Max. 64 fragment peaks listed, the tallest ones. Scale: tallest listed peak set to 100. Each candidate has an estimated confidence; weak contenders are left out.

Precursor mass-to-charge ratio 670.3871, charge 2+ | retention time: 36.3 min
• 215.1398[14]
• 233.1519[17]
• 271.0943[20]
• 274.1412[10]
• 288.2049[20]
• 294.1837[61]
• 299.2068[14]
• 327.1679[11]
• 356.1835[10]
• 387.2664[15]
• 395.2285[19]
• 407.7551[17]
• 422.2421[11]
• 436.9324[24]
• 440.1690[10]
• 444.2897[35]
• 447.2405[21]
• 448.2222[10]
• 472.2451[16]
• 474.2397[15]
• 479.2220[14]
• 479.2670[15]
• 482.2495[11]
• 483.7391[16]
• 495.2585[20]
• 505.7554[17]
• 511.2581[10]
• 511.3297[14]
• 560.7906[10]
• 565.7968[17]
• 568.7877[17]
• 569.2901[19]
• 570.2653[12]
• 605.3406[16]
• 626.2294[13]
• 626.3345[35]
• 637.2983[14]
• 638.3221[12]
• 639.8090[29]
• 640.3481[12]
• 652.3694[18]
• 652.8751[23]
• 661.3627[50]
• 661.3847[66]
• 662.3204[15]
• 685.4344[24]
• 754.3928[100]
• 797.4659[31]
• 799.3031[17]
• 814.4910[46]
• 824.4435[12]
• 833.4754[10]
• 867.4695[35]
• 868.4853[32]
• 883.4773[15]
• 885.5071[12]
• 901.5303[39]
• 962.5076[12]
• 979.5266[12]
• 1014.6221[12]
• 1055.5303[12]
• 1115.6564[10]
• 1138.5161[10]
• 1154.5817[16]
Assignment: QPTLSQQLGVLR
Confidence: 90%
Formula: C58H102N18O18; Calculated mass: 1338.7619 Da; Intensity explained: 15%; Bond coverage: 5 of 11; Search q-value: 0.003; Source protein: Transcriptional regulator, ArsR family (BruAb2_0766, Q577L7); Protein positions: 55-66; Protein's organism: Brucella abortus
Assigned peaks: 288.20 -> y2, 327.17 -> b3, 387.27 -> y3, 422.24 -> b4-H2O, 444.29 -> y4, 638.32 -> b6-NH3, 661.38 -> precursor-H2O^2+, 685.43 -> y6

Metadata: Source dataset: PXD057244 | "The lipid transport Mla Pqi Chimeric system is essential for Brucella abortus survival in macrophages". The sample was obtained from Brucella abortus. Conditions of this sample: material: cell lysate; extract: Strep-tag affinity pull-down of MpcA (MagStrep XT beads). Proteins were digested with trypsin. Spectra were acquired on timsTOF Pro.